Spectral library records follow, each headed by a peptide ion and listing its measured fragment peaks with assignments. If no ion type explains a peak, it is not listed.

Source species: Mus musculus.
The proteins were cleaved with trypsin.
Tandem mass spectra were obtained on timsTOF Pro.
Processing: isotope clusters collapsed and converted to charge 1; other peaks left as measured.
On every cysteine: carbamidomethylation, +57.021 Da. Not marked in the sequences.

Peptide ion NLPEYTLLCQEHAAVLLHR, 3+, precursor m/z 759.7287
<peaks>
587.331, int 6 [y10++]
637.420, int 8 [y5]
714.874, int 4 [y12-H2O++]
779.481, int 7 [y7]
916.536, int 9 [y8]
968.493, int 5 [y16-NH3++]
1446.763, int 7 [y12]
1660.886, int 15 [y14]
1823.954, int 14 [y15]
1953.012, int 13 [y16]
2050.052, int 100 [y17]
</peaks>
Confidence: 0.99

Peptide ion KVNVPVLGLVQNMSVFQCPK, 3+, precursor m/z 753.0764
<peaks>
367.234, int 18 [b7-NH3++]
375.198, int 16 [internal-VFQ]
510.326, int 15 [b10++]
514.240, int 14 [y4-H2O]
532.253, int 13 [y4]
619.788, int 41 [y10++]
679.315, int 100 [y5]
750.484, int 15 [b7]
778.386, int 94 [y6]
865.413, int 26 [y7]
908.991, int 21 [y16++]
920.586, int 36 [b9]
996.464, int 47 [y8]
1019.641, int 20 [b10]
1110.507, int 19 [y9]
1238.569, int 20 [y10]
1261.760, int 55 [b12]
</peaks>
Confidence: 0.99